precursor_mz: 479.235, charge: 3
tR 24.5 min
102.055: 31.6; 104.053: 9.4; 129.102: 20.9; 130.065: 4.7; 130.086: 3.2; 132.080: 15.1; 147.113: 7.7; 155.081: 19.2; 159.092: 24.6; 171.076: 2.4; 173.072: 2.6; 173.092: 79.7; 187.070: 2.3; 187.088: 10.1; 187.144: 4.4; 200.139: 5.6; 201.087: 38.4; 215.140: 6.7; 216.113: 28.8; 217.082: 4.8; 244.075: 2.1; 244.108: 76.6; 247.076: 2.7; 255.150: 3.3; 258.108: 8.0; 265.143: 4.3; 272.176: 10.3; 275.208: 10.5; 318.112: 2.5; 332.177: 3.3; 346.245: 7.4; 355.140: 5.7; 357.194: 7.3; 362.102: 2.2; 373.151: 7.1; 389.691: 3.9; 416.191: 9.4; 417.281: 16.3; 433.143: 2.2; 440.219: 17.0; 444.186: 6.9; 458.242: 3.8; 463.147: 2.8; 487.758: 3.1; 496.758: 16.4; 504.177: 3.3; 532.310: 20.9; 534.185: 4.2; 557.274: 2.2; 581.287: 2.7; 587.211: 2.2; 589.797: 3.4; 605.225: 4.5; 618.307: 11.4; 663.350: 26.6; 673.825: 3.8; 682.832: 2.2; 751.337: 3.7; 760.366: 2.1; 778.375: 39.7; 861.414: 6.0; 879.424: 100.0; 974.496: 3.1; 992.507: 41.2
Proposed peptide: AEGWITDMDAAKK [0.99]
Matched intensity: 88%
Protein's organism: Akkermansia muciniphila
Precursor neutral mass: 1434.683 Da
Stretches of unproven order: none
Assignments: 879.424 y8 | 173.092 a2 | 244.108 int. GW | 992.507 y9 | 778.375 y7 | 201.087 b2 | 102.055 imm(E) | 216.113 int. GW-CO | 663.350 y6 | 159.092 imm(W) | 129.102 y1-H2O | 532.310 y5 | 440.219 y8^2 | 496.758 y9^2 | 417.281 y4 | 618.307 y11^2 | 275.208 y2 | 416.191 a4 | 104.053 imm(M) | 258.108 b3 | 147.113 y1 | 346.245 y3 | 357.194 int. GWI | 373.151 int. EGW | 444.186 b4 | 215.140 int. IT | 861.414 y8-H2O | 355.140 int. EGW-H2O | 200.139 int. AK | 217.082 int. TD | 187.144 int. IT-CO | 389.691 y7^2 | 673.825 y12-H2O^2 | 458.242 int. GWIT | 589.797 y10^2 | 332.177 y6^2 | 130.086 y1-NH3 | 974.496 y9-H2O | 463.147 int. TDMD | 247.076 int. DM | 581.287 y10-NH3^2 | 318.112 int. MDA | 187.070 int. EG | 362.102 int. DMD | 682.832 y12^2 | 557.274 b5 | 760.366 y7-H2O

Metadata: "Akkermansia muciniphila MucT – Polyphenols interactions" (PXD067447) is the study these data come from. Sample organism: Akkermansia muciniphila ATCC BAA-835. Cell pellets lysed by sonication in Tris buffer, proteins reduced, alkylated and trypsin digested; peptides analysed by nanoLC-MS/MS on an nLC1000 with an Orbitrap Exploris 480. The sample: strain: MucT (ATCC BAA-835); material: cells; medium: basal medium; treatment: vehicle control; time: 21 h. Enzymatic digestion was performed using trypsin. For these measurements the instrument was Orbitrap Exploris 480 and fragmentation was done by HCD.